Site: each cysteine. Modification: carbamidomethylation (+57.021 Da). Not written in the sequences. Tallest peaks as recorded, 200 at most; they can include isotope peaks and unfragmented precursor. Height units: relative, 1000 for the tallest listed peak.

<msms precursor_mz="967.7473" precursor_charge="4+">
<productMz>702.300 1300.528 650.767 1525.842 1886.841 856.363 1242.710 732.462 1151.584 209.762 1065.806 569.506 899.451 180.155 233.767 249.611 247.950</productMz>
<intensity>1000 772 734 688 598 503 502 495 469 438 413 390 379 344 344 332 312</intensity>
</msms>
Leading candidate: RMDGGAGGPGSGDNAPTTEALFVALGAGVTALSHPLLYVK, 0.60
Measured neutral mass: 3866.960 Da
Annotated peaks: b15 2+ = 650.77; b8 = 702.30; y6 = 732.46; b10 = 856.36; b15 = 1300.53

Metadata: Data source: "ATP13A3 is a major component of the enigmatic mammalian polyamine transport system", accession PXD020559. Organism of origin: Cricetulus griseus. Experimental condition: strain: CHO cells; material: cells; extract: membrane fraction. Peptides were produced with trypsin as the protease. The mass spectrometer was Q Exactive HF. Fragment peaks have been charge-reduced to 1+ wherever their charge could be determined.